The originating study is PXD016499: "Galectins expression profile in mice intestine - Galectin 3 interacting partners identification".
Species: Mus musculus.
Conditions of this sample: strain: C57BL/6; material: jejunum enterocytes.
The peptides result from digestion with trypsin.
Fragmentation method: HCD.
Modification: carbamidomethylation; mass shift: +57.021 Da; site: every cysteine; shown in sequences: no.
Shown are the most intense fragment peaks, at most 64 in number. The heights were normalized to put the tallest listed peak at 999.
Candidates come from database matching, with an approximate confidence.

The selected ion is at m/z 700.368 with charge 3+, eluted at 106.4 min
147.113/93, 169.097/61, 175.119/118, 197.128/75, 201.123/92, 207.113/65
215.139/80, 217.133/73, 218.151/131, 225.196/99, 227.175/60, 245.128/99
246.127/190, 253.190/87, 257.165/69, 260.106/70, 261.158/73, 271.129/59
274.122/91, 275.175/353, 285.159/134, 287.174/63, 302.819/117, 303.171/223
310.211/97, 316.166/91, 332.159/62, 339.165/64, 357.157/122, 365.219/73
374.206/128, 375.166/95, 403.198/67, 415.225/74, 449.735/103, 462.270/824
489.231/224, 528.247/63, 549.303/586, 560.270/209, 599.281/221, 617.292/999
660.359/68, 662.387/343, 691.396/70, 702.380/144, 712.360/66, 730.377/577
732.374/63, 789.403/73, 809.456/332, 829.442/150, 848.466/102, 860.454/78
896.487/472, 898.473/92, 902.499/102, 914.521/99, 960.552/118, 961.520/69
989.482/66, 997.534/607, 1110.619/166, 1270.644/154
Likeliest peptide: (+42.01)-LFADAGLVCITSFISPFAK
Confidence: very likely
Close rivals: none in contention
Theoretical neutral mass: 2098.0809 Da; Explained intensity: 78%; Stretches of unproven order: L1-F2
What each peak is:
y1+ 147.113
y2+ 218.151
y3+ 365.219
y4+ 462.270
y5+ 549.303
y6+ 662.387
y7+ 809.456
y8+ 896.487
y9+ 997.534
y10+ 1110.619
y11+ 1270.644
b2+ 303.171
b3+ 374.206
b4+ 489.231
b5+ 560.270
b6+ 617.292
b7+ 730.377
b8+ 829.442
b9+ 989.482
y2-NH3+ 201.123
b2-H2O+ 285.159
b6-H2O+ 599.281
b7-H2O+ 712.360
a2+ 275.175
a7+ 702.380
int(IT-H2O) 197.128
int(IT) 215.139
int(PF-CO) 217.133
int(PF) 245.128
int(CI-CO) 246.127
int(VC) 260.106
int(FI) 261.158
int(CI) 274.122
int(PFA) 316.166
int(SPF) 332.159
int(SPFA) 403.198